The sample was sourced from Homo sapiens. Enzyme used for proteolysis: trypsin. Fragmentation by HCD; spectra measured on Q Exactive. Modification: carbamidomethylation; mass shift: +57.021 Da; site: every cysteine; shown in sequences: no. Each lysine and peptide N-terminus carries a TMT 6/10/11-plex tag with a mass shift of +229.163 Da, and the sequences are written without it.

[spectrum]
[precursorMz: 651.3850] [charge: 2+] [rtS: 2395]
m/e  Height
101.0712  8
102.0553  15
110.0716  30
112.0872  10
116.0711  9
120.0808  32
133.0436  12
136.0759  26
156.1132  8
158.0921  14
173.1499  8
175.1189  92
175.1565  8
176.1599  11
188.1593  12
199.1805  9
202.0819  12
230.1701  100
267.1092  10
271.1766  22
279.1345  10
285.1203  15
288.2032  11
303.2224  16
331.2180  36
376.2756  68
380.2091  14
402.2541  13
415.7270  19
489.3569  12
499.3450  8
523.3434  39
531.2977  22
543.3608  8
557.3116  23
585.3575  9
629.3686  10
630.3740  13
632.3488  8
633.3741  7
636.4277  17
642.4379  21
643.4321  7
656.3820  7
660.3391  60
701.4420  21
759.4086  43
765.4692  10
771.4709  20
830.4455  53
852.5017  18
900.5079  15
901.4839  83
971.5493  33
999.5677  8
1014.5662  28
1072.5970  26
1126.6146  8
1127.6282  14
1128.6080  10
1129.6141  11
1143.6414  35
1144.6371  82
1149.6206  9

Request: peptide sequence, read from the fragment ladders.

Precursor: m/z 651.3850; charge: 2+; neutral mass: 1300.755 Da.

y ladder, starting at 19.018 for water plus a proton, read from the C-terminus:
y1 175.1189: +156.1011 = R
y2 288.2032: +113.0843 = L/I
y ion 543.3608: +255.1576 = a gap that could be R + V
y ion 771.4709: +228.1101 = a gap that could be D + L/I, or E + V, or M + P
y ion 900.5079: +129.0370 = E
y ion 971.5493: +71.0414 = A
Between the last y ion and the whole peptide (MH+): 330.21 = T with the terminal +229.16

From a start of one proton (1.007), the b ions read from the N-terminal end:
b1 331.2180: +330.2107 = T with the terminal +229.16
b2 402.2541: +71.0361 = A
b3 531.2977: +129.0436 = E
b4 660.3391: +129.0414 = E
b5 759.4086: +99.0695 = V
b6 830.4455: +71.0369 = A
b7 901.4839: +71.0384 = A
b8 1014.5662: +113.0823 = L/I
From the last b ion to the whole peptide (MH+ - H2O): 269.19 = a gap that could be L/I + R

The spectrum is assigned to TAEEVAALIR, calculated mass 1300.755 Da. The ladders do not distinguish L from I.

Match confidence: very strong, 99%
Peaks accounted for: {"102.0553": "Imm-E", "112.0872": "Imm-R-17", "158.0921": "y1-17", "175.1189": "y1", "230.1701": "cleaved tag", "271.1766": "y2-17", "288.2032": "y2", "303.2224": "a1", "331.2180": "b1", "402.2541": "b2", "531.2977": "b3", "543.3608": "y5", "632.3488": "a4", "660.3391": "b4", "759.4086": "b5", "771.4709": "y7", "830.4455": "b6", "900.5079": "y8", "901.4839": "b7", "971.5493": "y9", "1014.5662": "b8"}